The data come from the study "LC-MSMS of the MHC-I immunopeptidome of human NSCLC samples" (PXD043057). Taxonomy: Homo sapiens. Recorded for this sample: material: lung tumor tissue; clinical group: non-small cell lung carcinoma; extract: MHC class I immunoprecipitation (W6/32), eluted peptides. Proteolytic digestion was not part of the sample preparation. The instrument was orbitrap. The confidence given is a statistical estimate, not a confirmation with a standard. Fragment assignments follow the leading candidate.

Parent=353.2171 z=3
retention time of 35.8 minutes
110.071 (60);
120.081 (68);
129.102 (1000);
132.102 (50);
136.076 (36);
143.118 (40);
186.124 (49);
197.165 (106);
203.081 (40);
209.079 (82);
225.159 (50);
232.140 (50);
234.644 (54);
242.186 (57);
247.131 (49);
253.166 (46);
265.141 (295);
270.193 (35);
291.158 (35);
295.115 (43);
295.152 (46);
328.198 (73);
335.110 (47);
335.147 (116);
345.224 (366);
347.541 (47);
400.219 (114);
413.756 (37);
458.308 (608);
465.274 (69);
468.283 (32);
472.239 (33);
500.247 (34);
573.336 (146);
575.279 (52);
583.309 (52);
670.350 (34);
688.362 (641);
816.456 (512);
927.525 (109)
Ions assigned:
| m/z | ion |
|---|---|
| 688.362 | y6+ |
| 458.308 | y4+ |
| 816.456 | y7+ |
| 345.224 | y3+ |
| 573.336 | y5+ |
| 400.219 | y7-NH3++ |
| 328.198 | y3-NH3+ |
| 465.274 | y8++ |
| 242.186 | b2+ |
| 234.644 | b4-NH3++ |
| 583.309 | b5-NH3+ |
| 132.102 | y1+ |
| 225.159 | b2-NH3+ |
| 347.541 | p-NH3+++ |
| 270.193 | int. IR |
| 670.350 | y6-H2O+ |
| 500.247 | int. DDIR |
| 472.239 | int. LKDD |
| 468.283 | b4-NH3+ |
Ranking: {"KLKDDIRGL": "high"}
PTMs: none | Elemental formula: C46H84N14O14 | Calculated monoisotopic mass: 1056.6291 Da | Mass error: +0.3 ppm | Backbone bonds with an ion: 7 of 8 | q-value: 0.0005 | Protein match: CAP-Gly domain-containing linker protein 2 (CLIP2, Q9UDT6) | Precursor neutral mass: 1056.629 Da